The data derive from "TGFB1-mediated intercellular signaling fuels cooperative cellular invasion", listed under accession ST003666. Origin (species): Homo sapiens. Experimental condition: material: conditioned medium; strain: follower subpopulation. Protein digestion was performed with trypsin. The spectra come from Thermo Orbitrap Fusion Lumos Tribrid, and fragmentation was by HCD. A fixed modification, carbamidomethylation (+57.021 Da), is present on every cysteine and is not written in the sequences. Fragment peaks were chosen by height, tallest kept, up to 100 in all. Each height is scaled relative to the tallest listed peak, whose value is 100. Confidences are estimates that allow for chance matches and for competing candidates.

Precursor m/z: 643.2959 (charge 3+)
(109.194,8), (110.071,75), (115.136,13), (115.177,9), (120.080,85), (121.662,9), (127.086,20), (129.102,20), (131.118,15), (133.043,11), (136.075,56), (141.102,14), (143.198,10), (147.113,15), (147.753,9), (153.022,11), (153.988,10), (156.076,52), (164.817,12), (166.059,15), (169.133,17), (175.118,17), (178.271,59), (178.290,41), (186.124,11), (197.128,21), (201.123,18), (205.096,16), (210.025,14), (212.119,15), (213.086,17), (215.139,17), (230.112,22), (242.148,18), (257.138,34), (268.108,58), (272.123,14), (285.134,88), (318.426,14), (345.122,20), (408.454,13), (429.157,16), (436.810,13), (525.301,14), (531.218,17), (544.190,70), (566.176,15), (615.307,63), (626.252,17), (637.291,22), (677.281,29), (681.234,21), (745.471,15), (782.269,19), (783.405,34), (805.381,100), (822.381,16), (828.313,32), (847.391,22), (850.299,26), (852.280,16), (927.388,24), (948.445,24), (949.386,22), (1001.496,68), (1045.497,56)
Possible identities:
  FHPDTDDVPVPAPAGDQK + a sodium ion in place of a proton (+21.982 Da) (site open) (40%)
Measured neutral mass: 1926.866 Da
Marked peaks: y8 (805.381), b2 (285.134), imm. F (120.080), imm. H (110.071), internal-PDTDD (544.190), y10 (1001.496), a2 (257.138), b7 (828.313), b8 (927.388), y6 (637.291), y1-H2O (129.102), internal-PAPAGD[+21.9819] (531.218), y16++ (822.381), internal-PDTD (429.157), y1 (147.113)